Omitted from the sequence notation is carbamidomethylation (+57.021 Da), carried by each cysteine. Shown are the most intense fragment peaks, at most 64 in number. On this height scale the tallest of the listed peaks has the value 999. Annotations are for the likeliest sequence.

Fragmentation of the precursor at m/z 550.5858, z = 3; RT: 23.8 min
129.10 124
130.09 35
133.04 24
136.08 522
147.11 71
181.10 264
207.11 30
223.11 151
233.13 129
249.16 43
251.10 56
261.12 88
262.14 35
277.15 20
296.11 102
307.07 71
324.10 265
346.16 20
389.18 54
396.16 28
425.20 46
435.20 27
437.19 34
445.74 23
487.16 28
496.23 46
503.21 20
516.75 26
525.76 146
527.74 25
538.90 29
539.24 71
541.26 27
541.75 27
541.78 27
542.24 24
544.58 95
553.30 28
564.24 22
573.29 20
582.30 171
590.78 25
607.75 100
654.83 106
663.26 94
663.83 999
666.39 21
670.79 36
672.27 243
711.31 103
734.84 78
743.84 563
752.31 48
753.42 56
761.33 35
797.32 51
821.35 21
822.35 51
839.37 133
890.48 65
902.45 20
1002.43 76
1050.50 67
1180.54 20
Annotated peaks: 147.11 is y1, 262.14 is y2, 425.20 is y3, 553.30 is y4, 277.15 is y4++, 666.39 is y5, 890.48 is y7, 445.74 is y7++, 1050.50 is y8, 525.76 is y8++, 582.30 is y9++, 663.83 is y10++, 743.84 is y11++, 496.23 is y11+++, 324.10 is b2, 487.16 is b3, 129.10 is y1-H2O, 130.09 is y1-NH3, 516.75 is y8-H2O++, 573.29 is y9-H2O++, 654.83 is y10-H2O++, 734.84 is y11-H2O++, 296.11 is a2, 544.58 is parent-H2O+++, 437.19 is internal-CYI, 133.04 is imm. C(cam), 136.08 is imm. Y
Top candidate: YCYICHSLKYDK
Certainty: secure, 99%
Mods: only the fixed ones
Theoretical neutral mass: 1648.7378 Da
Backbone bonds with an ion: 10 of 11
Observed mass: 1648.736 Da
Residues the ladder does not order: H6-S7

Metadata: Experimental condition: run type: standard. These are HCD spectra. The sample consists of synthetic peptides.